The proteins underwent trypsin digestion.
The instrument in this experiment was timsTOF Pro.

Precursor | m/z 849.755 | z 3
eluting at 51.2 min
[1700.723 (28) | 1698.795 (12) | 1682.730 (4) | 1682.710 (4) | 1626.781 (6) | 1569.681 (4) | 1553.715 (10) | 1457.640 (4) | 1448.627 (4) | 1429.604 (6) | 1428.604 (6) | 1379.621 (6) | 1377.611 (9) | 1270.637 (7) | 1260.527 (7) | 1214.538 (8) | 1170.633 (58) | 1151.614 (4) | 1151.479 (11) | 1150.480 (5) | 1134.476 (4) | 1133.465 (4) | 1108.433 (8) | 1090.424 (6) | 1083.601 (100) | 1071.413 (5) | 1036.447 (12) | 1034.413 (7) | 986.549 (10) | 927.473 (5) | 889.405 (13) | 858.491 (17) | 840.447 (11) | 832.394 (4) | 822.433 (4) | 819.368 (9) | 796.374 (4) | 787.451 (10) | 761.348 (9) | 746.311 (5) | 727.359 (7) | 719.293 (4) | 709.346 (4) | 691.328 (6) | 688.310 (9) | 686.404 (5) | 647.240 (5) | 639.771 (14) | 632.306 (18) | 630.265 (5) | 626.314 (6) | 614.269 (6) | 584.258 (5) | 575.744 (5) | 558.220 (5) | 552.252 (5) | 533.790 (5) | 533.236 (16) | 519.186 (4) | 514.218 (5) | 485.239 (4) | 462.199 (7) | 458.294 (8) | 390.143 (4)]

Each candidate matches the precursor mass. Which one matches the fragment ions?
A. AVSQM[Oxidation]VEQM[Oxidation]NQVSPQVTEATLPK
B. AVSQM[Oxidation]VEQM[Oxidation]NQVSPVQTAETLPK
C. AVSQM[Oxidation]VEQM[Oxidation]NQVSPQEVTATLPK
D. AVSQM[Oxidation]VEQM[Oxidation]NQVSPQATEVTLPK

AVSQM[Oxidation]VEQM[Oxidation]NQVSPQATEVTLPK, choice D.

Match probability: 0.99
Annotation: 458.294 [y4] | 686.404 [y6] | 787.451 [y7] | 858.491 [y8] | 986.549 [y9] | 1083.601 [y10] | 1170.633 [y11] | 533.236 [b5] | 632.306 [b6] | 761.348 [b7] | 889.405 [b8] | 1036.447 [b9] | 1150.480 [b10] | 1377.611 [b12] | 533.790 [y10-17^2] | 1133.465 [b10-17] | 1214.538 [b11-64] | 1260.527 [b11-18] | 390.143 [int(QM[Oxidation]N)] | 462.199 [int(VSQM[Oxidation])] | 519.186 [int(EQM[Oxidation]N)] | 626.314 [int(PQATEV)] | 1134.476 [b10-17 iso1]